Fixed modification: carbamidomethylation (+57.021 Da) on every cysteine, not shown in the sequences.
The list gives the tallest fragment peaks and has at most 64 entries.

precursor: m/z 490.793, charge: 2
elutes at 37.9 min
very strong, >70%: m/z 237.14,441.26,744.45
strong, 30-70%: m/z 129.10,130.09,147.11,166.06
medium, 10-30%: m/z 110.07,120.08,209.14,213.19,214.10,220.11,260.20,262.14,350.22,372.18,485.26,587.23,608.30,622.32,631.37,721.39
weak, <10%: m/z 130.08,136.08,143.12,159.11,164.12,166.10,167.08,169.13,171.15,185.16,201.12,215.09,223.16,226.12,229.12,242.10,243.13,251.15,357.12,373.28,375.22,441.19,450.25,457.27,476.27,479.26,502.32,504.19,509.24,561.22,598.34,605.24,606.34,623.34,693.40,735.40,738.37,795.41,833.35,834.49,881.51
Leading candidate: VHLEELLK (near certain)
Theoretical neutral mass: 979.5702 Da | Intensity explained: 66% | Bonds covered: 7 of 7 | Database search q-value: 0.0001 | From protein: Xaa-Pro dipeptidase (pepd, Q7SXT5) | Protein positions: 337-344 | Protein's organism: Danio rerio
Annotated peaks: 110.07 H immonium | 129.10 y1-H2O+ | 130.09 y1-NH3+ | 147.11 y1+ | 209.14 a2+ | 223.16 HL-CO internal | 237.14 b2+ | 243.13 LE internal | 251.15 HL internal | 260.20 y2+ | 350.22 b3+ | 372.18 LEE internal | 373.28 y3+ | 441.26 y7++ | 479.26 b4+ | 485.26 LEEL internal | 502.32 y4+ | 509.24 HLEE internal | 608.30 b5+ | 631.37 y5+ | 693.40 a6+ | 721.39 b6+ | 744.45 y6+ | 881.51 y7+

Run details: The sample material stems from Danio rerio. Cleaved with trypsin. Peptides were fragmented with HCD and the spectra were recorded on Q Exactive HF.